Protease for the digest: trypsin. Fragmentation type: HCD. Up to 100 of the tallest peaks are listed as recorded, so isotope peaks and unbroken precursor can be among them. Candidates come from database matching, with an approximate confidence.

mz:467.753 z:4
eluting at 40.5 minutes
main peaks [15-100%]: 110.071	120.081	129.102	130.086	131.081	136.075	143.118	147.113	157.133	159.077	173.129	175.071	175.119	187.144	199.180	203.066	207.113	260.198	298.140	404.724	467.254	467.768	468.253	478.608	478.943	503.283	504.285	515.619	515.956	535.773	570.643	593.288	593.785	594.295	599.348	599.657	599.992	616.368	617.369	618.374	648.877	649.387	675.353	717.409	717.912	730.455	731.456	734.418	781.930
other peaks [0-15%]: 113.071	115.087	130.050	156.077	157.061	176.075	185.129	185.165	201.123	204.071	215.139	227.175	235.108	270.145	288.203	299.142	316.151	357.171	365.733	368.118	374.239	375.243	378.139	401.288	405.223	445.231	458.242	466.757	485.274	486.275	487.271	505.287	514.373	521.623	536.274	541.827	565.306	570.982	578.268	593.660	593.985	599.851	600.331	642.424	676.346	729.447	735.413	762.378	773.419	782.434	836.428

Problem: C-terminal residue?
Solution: Residue: arginine (R).

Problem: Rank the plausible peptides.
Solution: ASFEHVDRFHQLILR
P(correct): 99%

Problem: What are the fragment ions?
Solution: 110.071 imm(H), 120.081 imm(F), 131.081 a2+, 159.077 b2+, 175.119 y1+, 288.203 y2+, 401.288 y3+, 478.608 y11+++, 478.943 y11+++ isotope, 514.373 y4+, 521.623 y12+++, 541.827 y8++, 565.306 b14+++, 570.643 y13+++, 570.982 y13+++ isotope, 599.348 y9++, 599.657 y14+++, 599.851 y9++ isotope, 599.992 y14+++ isotope, 600.331 y14+++ 2nd isotope, 642.424 y5+, 648.877 y10++, 717.409 y11++, 717.912 y11++ isotope, 773.419 y12-NH3++, 781.930 y12++, 782.434 y12++ isotope
Another precursor seems to contribute: DSLIENLK [z=2] - 147.113 y1+, 203.066 b2+, 260.198 y2+, 316.151 b3+, 374.239 y3+, 503.283 y4+, 616.368 y5+, 729.447 y6+